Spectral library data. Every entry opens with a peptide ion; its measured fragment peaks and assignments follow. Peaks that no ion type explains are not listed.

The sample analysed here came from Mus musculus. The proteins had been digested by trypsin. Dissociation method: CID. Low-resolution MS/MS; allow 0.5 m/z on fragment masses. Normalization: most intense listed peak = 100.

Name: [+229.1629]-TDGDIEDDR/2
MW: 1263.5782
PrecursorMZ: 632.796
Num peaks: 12
290.06 30 y2
331.29 3 b1
405.31 6 y3
446.23 11 b2
618.41 27 b4
623.88 75 p-H2O^2+
647.35 17 y5
731.29 4 b5
819.46 12 y7
860.53 9 b6
975.46 100 b7
1090.50 18 b8
Conf.: almost certain, 99%